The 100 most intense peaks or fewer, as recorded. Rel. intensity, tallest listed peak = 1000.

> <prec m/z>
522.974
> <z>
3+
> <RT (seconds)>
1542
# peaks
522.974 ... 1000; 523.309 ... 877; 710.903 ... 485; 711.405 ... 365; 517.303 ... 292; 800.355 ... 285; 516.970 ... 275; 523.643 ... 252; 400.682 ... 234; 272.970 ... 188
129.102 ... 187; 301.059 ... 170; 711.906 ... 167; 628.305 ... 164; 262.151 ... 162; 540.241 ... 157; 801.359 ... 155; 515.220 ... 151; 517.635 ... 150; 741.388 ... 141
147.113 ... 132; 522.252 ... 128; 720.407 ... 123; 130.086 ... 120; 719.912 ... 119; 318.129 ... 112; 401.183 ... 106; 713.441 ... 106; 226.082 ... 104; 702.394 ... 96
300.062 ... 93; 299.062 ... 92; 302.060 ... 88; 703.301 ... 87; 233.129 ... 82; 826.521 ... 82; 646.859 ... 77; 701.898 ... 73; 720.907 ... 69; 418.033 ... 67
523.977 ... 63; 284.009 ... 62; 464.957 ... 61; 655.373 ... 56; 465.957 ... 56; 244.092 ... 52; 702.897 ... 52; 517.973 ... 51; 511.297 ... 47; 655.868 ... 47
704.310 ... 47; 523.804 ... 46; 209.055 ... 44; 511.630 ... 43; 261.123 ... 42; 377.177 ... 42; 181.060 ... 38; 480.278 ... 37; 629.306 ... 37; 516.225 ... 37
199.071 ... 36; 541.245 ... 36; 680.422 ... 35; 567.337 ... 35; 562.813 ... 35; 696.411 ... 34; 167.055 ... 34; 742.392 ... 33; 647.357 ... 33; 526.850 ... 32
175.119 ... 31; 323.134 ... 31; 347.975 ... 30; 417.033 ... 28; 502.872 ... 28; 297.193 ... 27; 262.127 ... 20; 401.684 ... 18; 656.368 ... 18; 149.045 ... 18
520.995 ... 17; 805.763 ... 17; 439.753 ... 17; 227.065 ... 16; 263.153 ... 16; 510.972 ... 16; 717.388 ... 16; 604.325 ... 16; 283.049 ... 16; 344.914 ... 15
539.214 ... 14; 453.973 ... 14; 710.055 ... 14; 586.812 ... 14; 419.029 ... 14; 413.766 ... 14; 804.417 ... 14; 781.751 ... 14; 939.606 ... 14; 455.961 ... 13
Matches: {"QRDDILINRPAKK": "fairly high"}
Modified residues: none; Matched intensity: 58%; Bonds covered: 7 of 12; Organism: Homo sapiens
Peak identities:
129.102 y1-H2O
130.086 y1-NH3
147.113 y1
297.193 internal PAK
413.766 y7++
515.220 b4
516.225 b4 iso1
516.970 precursor-H2O+++
517.303 precursor-NH3+++
517.635 precursor-NH3+++ iso1
517.973 precursor-NH3+++ iso2
522.974 precursor+++
523.309 precursor+++ iso1
523.643 precursor+++ iso2
523.977 precursor+++ iso3
526.850 y9++
562.813 b9++
628.305 b5
629.306 b5 iso1
646.859 b11++
647.357 b11++ iso1
696.411 y6-NH3
701.898 b12-H2O++
702.394 b12-NH3++
702.897 b12-NH3++ iso1
710.903 b12++
711.405 b12++ iso1
711.906 b12++ iso2
713.441 y6
741.388 b6
742.392 b6 iso1
826.521 y7
939.606 y8

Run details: The sample derives from Homo sapiens. The protein sample was treated with trypsin for digestion. Peptides were fragmented with HCD.